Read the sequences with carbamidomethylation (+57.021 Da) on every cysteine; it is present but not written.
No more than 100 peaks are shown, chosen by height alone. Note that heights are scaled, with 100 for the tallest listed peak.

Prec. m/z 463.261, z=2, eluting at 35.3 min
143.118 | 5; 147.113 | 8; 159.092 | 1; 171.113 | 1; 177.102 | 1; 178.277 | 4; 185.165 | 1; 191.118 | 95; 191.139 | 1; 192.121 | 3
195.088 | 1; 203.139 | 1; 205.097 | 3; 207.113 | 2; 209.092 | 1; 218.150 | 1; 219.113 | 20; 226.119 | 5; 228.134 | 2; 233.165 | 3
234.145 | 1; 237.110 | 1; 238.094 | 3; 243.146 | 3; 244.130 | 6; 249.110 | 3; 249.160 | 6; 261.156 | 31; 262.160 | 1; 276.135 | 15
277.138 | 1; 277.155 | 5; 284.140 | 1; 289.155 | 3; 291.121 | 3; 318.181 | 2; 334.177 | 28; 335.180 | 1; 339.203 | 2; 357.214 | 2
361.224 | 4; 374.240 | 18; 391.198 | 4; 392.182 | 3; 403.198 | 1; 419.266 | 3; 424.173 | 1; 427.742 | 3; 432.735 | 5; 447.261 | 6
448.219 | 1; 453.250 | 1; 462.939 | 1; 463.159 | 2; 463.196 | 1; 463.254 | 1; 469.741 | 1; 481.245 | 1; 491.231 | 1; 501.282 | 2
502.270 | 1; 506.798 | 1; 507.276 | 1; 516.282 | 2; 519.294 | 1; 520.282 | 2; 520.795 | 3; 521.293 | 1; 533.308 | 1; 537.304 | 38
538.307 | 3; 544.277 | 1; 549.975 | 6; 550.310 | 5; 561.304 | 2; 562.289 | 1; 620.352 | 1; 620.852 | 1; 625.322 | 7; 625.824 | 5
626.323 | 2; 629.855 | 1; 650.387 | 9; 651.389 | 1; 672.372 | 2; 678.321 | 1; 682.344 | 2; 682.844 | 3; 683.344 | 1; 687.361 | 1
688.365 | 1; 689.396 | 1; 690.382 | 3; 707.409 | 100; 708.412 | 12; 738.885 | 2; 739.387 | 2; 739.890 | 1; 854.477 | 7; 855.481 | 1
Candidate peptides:
- AFGIYLNK, firm, 99%
PTMs: none | Molecular formula: C45H68N10O11 | Calculated monoisotopic mass: 924.5069 Da | Explained intensity: 78% | Backbone bonds with an ion: 7 of 7 | Neutral mass: 924.507 Da | Residues the ladder does not order: none
Identified fragments: internal-GI-CO (143.118), y1 (147.113), internal-GI (171.113), internal-FG-CO (177.102), a2 (191.118), a2 isotope (192.121), internal-FG (205.097), b2 (219.113), internal-LN (228.134), y2-H2O (243.146), y2-NH3 (244.130), internal-IY-CO (249.160), y2 (261.156), y2 isotope (262.160), b3 (276.135), b3 isotope (277.138), internal-IY (277.155), internal-FGI (318.181), internal-GIY (334.177), internal-GIY isotope (335.180), y3-NH3 (357.214), y3 (374.240), internal-YLN (391.198), y7^2+ (427.742), internal-GIYL (447.261), internal-FGIY (481.245), y4-H2O (519.294), y4-NH3 (520.282), y4 (537.304), y4 isotope (538.307), y5 (650.387), y5 isotope (651.389), y6-NH3 (690.382), y6 (707.409), y6 isotope (708.412), y7 (854.477), y7 isotope (855.481)

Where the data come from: Species listed for the study: Homo sapiens and Mus musculus. Conditions of this sample: genotype: JMJD5 wild type. Protease: trypsin. The instrument was Orbitrap Fusion Lumos, and the fragmentation method was HCD.